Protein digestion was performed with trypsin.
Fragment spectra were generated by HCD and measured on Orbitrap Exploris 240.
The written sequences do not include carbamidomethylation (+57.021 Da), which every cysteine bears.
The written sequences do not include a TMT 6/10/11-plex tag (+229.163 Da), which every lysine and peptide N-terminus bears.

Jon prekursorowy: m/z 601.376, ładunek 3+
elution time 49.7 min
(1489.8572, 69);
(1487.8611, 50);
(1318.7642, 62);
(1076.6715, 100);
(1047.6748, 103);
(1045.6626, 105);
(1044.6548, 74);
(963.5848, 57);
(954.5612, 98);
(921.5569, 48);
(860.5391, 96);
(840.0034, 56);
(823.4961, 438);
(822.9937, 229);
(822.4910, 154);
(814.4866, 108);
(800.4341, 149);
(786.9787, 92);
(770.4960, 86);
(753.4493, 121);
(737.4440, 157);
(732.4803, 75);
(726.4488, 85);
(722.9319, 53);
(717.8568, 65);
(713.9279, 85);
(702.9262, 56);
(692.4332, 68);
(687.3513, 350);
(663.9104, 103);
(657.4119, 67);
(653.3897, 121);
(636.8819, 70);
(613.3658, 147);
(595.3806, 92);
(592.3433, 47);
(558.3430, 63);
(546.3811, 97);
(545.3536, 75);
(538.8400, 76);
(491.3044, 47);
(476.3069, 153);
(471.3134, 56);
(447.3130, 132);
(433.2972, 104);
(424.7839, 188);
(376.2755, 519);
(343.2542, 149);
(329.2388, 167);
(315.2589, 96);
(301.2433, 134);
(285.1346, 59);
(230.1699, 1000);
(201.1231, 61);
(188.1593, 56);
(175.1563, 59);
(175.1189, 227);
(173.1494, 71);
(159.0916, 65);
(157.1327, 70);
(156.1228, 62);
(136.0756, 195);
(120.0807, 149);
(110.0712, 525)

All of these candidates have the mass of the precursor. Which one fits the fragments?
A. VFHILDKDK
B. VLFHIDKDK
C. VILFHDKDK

Answer: A

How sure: 99%
Assignments:
whole tag	230.1699
immonium H	110.0712
y1	376.2755
y3^2+	424.7839
b1	329.2388
y8^2+	737.4440
b2	476.3069
immonium F	120.0807
b3	613.3658
a1	301.2433
y7^2+	663.9104
y5	1076.6715
b6	954.5612
y6^2+	595.3806
b4	726.4488
b8^2+	713.9279
y5^2+	538.8400
y4	963.5848
y2	491.3044